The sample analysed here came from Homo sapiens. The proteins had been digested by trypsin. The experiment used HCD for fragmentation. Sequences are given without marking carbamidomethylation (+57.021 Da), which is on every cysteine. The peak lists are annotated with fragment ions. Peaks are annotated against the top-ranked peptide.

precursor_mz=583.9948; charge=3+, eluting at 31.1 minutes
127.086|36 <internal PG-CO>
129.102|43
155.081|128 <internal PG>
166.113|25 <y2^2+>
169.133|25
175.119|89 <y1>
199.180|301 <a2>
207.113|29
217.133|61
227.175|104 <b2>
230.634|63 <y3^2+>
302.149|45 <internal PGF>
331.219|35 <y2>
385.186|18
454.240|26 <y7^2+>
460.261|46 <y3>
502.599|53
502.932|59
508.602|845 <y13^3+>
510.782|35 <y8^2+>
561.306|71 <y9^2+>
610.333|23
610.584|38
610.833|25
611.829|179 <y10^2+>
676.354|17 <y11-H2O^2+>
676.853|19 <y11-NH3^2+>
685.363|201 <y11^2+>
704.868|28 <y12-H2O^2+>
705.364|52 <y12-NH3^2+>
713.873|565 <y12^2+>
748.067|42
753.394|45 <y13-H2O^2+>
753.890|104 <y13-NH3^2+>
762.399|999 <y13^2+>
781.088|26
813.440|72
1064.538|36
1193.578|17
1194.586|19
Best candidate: LLPGFTTLGFKDERR 99%
PTMs: none
Formula: C80H128N22O22
Intensity explained: 87%
Bond coverage: 10 of 14
Protein match: Bromodomain-containing protein 9 (BRD9, Q9H8M2)
Position in protein: 363-377
Precursor neutral mass: 1748.963 Da
Residues whose order the peaks leave open: G9-D12